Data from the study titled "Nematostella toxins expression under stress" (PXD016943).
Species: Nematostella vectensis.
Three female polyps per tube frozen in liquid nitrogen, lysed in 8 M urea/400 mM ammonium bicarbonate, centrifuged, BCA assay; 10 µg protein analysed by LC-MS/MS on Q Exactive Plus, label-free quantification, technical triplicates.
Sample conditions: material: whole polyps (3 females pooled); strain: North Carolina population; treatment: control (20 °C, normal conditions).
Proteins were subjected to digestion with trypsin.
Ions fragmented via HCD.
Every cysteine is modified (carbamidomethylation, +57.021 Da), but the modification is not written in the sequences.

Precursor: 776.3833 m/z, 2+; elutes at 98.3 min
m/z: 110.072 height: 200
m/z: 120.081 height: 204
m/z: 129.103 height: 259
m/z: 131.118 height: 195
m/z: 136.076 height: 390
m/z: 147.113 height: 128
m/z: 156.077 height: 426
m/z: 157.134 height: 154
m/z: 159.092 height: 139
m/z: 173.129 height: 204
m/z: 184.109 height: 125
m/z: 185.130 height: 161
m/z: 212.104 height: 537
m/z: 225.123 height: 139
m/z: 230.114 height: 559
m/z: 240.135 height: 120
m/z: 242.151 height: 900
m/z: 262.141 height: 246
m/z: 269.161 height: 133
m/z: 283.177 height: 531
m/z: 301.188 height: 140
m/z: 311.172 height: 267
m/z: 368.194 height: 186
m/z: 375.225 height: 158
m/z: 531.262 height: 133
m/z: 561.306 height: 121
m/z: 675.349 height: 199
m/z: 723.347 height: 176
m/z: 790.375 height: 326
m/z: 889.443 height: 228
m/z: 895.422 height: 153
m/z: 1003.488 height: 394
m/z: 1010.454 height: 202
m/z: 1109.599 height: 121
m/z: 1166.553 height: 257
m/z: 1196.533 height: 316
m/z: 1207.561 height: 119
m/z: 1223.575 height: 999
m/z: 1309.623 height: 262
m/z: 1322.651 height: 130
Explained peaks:
147.113 → y1 +K
262.141 → y2 +D
375.225 → y3 +L
561.306 → y4 +W
675.349 → y5 +N
790.375 → y6 +D
889.443 → y7 +V
1003.488 → y8 +N
1166.553 → y9 +Y
1223.575 → y10 +G
1322.651 → y11 +V
230.114 → b3 +AGT
129.103 → y1-H2O
212.104 → b3-H2O
311.172 → b4-H2O
368.194 → b5-H2O
531.262 → b6-H2O
136.076 → imm Y
159.092 → imm W
Best match: AGTVGYNVDNWLDK, probability 0.99
PTMs: none
Formula: C69H102N18O23
Precursor mass error: +10.0 ppm
Matched intensity: 53%
Backbone bonds with an ion: 11 of 13
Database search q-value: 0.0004
Species: Nematostella vectensis
Observed mass: 1550.752 Da
Termini: one end was not made by the enzyme